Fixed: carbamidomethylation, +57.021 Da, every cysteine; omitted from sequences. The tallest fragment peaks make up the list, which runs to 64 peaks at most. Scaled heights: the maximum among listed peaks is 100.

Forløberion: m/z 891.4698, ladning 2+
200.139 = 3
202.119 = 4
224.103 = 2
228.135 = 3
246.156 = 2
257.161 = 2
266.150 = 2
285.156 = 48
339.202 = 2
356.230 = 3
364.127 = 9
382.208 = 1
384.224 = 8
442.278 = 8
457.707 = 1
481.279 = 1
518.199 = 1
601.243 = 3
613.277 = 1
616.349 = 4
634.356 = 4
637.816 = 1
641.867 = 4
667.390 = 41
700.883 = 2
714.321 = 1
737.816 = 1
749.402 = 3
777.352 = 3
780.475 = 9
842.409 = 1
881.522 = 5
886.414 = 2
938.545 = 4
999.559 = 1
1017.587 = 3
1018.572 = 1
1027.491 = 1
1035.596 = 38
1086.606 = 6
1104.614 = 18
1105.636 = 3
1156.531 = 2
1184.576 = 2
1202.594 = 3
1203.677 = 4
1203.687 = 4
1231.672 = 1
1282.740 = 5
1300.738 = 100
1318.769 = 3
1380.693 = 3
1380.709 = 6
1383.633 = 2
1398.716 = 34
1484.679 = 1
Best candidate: GVQVPVS(+79.97)PGTIPQPVAR, probability 0.99
Formula: C76H129N22O25P
Calculated monoisotopic mass: 1780.9237 Da
Share of listed intensity explained: 83%
Backbone bonds with an ion: 11 of 16
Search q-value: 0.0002
Protein match: Protein Jade-1 (JADE1, Q6IE81)
Order taken from the database: G1-Q3, P12-Q13, P14-V15, A16-R17
What each peak is: 200.139 (internal VQ-CO), 228.135 (internal VQ), 246.156 (y2), 257.161 (a3), 285.156 (b3), 339.202 (internal IPQ), 356.230 (a4), 364.127 (internal PVS(+79.97)), 384.224 (b4), 442.278 (y4), 481.279 (b5), 518.199 (internal PVS(+79.97)PG), 667.390 (y6), 749.402 (y14 2+), 780.475 (y7), 881.522 (y8), 938.545 (y9), 1018.572 (y10-NH3), 1035.596 (y10), 1104.614 (y11-H3PO4), 1184.576 (y11-H2O), 1202.594 (y11), 1203.687 (y12-H3PO4), 1300.738 (y13-H3PO4), 1380.709 (y13-H2O), 1398.716 (y13)

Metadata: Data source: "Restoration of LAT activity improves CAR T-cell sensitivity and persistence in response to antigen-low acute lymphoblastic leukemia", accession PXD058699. In terms of species, the sample is from Homo sapiens. Cleavage enzyme: trypsin. The instrument used was Q Exactive HF-X. Peaks come from MaxQuant's processed lists, in which most multiply charged fragments are given as 1+.